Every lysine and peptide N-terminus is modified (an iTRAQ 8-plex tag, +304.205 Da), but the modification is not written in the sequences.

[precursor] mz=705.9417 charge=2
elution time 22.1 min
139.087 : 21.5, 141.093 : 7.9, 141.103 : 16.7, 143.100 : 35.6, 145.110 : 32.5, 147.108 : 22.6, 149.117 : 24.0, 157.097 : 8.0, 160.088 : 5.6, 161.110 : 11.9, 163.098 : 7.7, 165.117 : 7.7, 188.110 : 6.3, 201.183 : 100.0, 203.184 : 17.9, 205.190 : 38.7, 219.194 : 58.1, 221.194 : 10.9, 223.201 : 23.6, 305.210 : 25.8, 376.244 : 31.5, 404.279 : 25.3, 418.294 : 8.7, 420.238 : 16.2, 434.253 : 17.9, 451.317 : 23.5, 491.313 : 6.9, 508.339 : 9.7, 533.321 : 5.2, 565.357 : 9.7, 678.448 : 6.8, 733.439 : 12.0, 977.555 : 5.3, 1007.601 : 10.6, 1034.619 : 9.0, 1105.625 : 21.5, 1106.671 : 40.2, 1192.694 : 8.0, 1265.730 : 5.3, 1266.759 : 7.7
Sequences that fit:
#1 VSLELGGK | 90%
Chemical formula: C49[13C]14H111N15[15N]2O18
Theoretical neutral mass: 1409.8703 Da
Precursor mass error: -1.1 ppm
Explained intensity: 17%
Bonds covered: 6 of 7
Residues the ladder does not order: L3-E4
Ion assignments:
| m/z | ion |
|---|---|
| 305.210 | whole tag |
| 404.279 | b1 |
| 451.317 | y1 |
| 491.313 | b2 |
| 508.339 | y2 |
| 565.357 | y3 |
| 678.448 | y4 |
| 733.439 | b4 |
| 1007.601 | y7 |

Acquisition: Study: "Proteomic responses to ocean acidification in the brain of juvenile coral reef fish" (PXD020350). organism=Acanthochromis polyacanthus. Sample conditions: material: whole brain; time: juvenile, 5 weeks old; extract: protein, tryptic peptides, SCX fractionated; mixed channels: control and elevated CO2 (short-term, long-term, inter-generational) for sensitive and tolerant parental phenotypes. Digestion was done with trypsin. Tandem mass spectra were obtained on Q Exactive HF.